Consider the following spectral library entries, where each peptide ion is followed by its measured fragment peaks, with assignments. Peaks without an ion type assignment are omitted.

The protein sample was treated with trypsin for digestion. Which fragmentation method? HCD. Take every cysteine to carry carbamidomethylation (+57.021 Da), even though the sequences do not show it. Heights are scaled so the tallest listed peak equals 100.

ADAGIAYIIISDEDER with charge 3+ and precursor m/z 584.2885
159.076; 10% "a2"
171.112; 2% "internal GI"
173.128; 2% "internal IS-CO"
175.119; 21% "y1"
187.072; 12% "b2"
199.180; 9% "internal II-CO"
201.123; 3% "internal IS"
203.065; 2% "internal SD"
207.113; 3% "internal AY-CO"
227.176; 3% "internal II"
235.107; 9% "internal AY"
242.150; 10% "internal AGI"
244.090; 4% "internal DAG"
249.161; 2% "internal YI-CO"
258.109; 5% "b3"
277.154; 2% "internal YI"
297.120; 2% "b4-H2O"
304.161; 57% "y2"
313.187; 7% "internal AGIA"
315.130; 10% "b4"
348.193; 10% "internal IAY"
357.178; 5% "internal DAGI"
400.221; 3% "a5"
410.201; 3% "b5-H2O"
419.189; 8% "y3"
428.213; 12% "b5"
461.277; 5% "internal IAYI"
481.242; 2% "b6-H2O"
499.250; 8% "b6"
530.222; 3% "y4-H2O"
548.232; 28% "y4"
634.320; 6% "a7"
644.305; 6% "b7-H2O"
662.313; 21% "b7"
732.279; 2% "y6-H2O"
733.273; 2% "y6-NH3"
750.290; 100% "y6"
757.393; 5% "b8-H2O"
775.395; 13% "b8"
845.367; 3% "y7-H2O"
863.373; 69% "y7"
976.457; 33% "y8"
1089.534; 10% "y9"
1252.609; 2% "y10"
1323.660; 5% "y11"
P(correct): 0.99

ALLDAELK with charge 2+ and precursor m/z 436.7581
147.113; 12% "y1"
157.133; 100% "a2"
159.076; 4% "internal DA-CO"
173.092; 1% "internal AE-CO"
185.128; 34% "b2"
187.071; 8% "internal DA"
199.180; 9% "internal LL-CO"
201.086; 8% "internal AE"
201.123; 5% "internal LD-CO"
227.175; 2% "internal LL"
229.118; 11% "internal LD"
242.186; 3% "y2-H2O"
243.134; 2% "internal EL"
260.196; 42% "y2"
300.155; 14% "internal LDA"
314.171; 4% "internal AEL"
316.113; 23% "internal DAE"
342.202; 1% "internal LLD"
371.229; 9% "y3-H2O"
389.237; 6% "y3"
429.197; 31% "internal LDAE"
460.276; 35% "y4"
575.302; 49% "y5"
670.381; 2% "y6-H2O"
688.386; 90% "y6"
801.476; 5% "y7"
P(correct): 0.99